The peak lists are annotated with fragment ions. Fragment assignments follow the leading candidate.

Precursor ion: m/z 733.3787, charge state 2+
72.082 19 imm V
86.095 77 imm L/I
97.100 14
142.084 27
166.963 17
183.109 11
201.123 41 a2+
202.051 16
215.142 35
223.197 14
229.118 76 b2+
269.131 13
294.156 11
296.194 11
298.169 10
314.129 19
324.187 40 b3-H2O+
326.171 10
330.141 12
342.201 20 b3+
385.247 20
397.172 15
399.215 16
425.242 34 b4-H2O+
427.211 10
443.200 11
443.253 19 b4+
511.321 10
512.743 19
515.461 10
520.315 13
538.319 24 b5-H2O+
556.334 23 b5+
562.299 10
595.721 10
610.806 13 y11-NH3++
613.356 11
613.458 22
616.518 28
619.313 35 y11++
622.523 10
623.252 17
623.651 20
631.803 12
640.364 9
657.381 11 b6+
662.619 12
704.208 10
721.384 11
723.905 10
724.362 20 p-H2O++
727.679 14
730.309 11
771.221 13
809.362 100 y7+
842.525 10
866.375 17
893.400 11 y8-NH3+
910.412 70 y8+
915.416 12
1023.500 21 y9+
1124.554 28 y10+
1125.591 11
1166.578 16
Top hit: EVITLTPDTFSDK - leaning

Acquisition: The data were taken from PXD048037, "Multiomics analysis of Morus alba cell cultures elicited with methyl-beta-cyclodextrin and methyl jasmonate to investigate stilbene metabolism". Source species: Morus alba. Experimental condition: material: suspension culture cells; extract: total protein, phenol extraction, tryptic digest; time: 24 h. Protease for the digest: trypsin. Note that the data were acquired on 6550 iFunnel Q-TOF LC/MS with CID fragmentation.